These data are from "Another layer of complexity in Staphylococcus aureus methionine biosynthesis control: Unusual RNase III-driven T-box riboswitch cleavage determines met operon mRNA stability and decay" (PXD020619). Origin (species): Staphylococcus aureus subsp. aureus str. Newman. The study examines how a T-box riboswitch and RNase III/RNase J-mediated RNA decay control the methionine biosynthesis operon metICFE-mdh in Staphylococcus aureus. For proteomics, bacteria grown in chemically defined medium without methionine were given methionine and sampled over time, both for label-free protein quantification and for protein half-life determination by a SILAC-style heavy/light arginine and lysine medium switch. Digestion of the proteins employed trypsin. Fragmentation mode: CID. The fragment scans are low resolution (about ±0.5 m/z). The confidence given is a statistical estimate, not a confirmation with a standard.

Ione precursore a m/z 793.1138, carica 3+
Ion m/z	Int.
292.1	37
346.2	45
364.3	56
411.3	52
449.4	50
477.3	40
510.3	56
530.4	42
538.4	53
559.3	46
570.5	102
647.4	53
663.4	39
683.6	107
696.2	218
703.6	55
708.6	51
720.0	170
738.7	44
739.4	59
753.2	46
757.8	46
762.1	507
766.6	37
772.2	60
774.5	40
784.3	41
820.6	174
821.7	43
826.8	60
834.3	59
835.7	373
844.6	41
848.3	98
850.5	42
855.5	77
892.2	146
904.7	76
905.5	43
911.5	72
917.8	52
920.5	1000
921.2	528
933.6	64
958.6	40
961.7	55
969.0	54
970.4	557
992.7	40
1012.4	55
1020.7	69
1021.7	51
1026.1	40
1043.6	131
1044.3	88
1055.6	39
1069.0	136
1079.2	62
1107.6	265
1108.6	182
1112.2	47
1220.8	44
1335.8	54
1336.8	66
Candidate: YGAFVGLFPGK(+8)DALLHISQISK(+8) 99%
Chemical formula: C100[13C]12H173N23[15N]4O29
Monoisotopic mass: 2376.3177 Da
Precursor mass error: +0.8 ppm
Precursor neutral mass: 2376.320 Da
Matched peaks:
b3	292.1
b5	538.4
y5	570.5
y6	683.6
y19^3+	696.2
b7	708.6
y20^3+	720.0
y14^2+	762.1
y7	820.6
y7 13C	821.7
y15^2+	835.7
b16^2+	848.3
b8	855.5
y16^2+	892.2
b17^2+	904.7
y17^2+	920.5
y8	933.6
y18^2+	970.4
b19^2+	1012.4
y19^2+	1043.6
b20^2+	1069.0
y20^2+	1079.2
y21^2+	1107.6
b21^2+	1112.2